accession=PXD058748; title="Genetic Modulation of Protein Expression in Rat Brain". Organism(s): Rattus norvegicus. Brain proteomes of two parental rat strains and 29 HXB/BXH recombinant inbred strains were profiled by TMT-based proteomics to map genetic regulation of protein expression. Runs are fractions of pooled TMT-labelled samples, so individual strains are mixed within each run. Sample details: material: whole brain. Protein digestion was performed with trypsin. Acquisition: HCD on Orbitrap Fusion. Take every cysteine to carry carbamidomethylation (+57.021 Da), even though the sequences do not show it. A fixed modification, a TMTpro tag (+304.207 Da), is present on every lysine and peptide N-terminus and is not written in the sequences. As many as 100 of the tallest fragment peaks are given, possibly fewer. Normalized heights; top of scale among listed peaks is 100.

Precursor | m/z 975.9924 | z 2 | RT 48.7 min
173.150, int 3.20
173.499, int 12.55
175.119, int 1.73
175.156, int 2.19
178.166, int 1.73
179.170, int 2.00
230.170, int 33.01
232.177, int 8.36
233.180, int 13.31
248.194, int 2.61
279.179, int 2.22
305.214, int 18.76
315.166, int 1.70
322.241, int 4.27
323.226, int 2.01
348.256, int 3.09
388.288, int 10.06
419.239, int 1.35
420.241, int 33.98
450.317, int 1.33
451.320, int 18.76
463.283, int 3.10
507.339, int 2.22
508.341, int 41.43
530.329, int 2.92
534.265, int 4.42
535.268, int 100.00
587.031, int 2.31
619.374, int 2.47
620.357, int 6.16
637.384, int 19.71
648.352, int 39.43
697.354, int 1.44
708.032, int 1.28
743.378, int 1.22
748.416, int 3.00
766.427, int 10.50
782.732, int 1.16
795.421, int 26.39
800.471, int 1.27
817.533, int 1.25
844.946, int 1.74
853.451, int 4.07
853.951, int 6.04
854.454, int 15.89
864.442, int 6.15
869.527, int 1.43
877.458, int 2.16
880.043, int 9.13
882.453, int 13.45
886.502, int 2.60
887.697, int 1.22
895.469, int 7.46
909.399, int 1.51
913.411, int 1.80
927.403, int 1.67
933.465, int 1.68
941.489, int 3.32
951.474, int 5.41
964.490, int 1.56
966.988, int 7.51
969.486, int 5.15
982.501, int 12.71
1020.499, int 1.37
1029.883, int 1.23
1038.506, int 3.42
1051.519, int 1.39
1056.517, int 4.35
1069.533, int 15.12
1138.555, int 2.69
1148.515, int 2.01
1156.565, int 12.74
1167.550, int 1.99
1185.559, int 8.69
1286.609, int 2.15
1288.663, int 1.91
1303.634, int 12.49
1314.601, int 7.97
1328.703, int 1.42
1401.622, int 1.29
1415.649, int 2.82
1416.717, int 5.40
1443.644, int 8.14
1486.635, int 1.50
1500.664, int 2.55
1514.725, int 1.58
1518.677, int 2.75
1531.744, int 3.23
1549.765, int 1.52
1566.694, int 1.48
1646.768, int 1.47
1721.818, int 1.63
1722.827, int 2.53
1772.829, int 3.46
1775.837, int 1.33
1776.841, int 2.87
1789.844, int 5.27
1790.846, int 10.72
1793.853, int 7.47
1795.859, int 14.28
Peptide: DDIFSSSEEEGK
Match confidence: high, 99%
Formula: C71[13C]14H133N15[15N]4O32 | Monoisotopic mass: 1949.9715 Da | Cleavages seen: 11 of 11 | Source protein: Emerin (Emd, Q63190)
Peak annotations: 535.268 is b2, 508.341 is y2, 648.352 is b3, 420.241 is b1, 795.421 is b4, 637.384 is y3, 305.214 is whole tag, 451.320 is y1, 854.454 is a5, 1069.533 is y7, 882.453 is b5, 1156.565 is y8, 982.501 is y6, 1303.634 is y9, 766.427 is y4, 1185.559 is b8, 1443.644 is b10, 1314.601 is b9, 966.988 is p-18(2+), 895.469 is y5, 620.357 is a3, 864.442 is b5-18, 951.474 is b6-18, 1416.717 is y10, 969.486 is b6, 1056.517 is b7, 1038.506 is b7-18, 941.489 is a6, 1531.744 is y11, 748.416 is y4-18, 1415.649 is a10, 1138.555 is y8-18, 1500.664 is b11, 619.374 is y3-18, 877.458 is y5-18, 1286.609 is y9-17, 1167.550 is b8-18, 1514.725 is y11-17, 964.490 is y6-18, 1051.519 is y7-18